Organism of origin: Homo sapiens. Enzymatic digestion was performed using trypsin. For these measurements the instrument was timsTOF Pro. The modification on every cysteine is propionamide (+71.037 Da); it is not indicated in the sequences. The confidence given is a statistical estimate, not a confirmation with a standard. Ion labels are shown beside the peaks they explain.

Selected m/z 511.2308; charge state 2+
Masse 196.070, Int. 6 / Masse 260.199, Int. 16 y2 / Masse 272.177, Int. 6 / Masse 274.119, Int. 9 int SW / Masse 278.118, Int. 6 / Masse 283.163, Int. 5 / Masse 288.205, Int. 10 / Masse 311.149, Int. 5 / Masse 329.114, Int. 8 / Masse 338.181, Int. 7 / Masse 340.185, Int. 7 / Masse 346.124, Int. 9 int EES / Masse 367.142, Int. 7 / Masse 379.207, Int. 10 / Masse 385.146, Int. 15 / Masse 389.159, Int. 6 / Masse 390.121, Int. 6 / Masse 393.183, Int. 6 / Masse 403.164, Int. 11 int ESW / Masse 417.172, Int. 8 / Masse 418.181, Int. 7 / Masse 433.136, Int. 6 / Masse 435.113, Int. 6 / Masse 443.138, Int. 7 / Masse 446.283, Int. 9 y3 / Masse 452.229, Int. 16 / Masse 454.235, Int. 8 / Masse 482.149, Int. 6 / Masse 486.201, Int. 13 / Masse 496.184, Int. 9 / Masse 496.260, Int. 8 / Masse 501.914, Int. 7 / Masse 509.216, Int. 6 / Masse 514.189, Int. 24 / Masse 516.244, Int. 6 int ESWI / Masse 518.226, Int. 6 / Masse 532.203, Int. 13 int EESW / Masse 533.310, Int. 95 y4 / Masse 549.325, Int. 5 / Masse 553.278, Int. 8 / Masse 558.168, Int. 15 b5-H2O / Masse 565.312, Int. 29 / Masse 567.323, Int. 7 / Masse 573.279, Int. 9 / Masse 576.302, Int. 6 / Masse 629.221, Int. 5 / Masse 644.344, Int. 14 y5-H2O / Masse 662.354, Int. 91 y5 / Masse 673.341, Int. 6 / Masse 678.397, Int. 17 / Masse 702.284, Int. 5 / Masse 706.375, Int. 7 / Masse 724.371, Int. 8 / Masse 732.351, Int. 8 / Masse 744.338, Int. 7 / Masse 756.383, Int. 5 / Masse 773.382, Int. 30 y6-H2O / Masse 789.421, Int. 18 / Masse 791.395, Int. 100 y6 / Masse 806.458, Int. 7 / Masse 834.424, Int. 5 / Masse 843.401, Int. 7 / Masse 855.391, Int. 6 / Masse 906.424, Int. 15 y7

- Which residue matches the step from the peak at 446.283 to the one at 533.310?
  Delta = 87.027; match: serine (S) (residue mass 87.032).

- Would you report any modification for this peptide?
  No, there is none to report.

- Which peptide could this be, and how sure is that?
  DDEESWIK (very strong)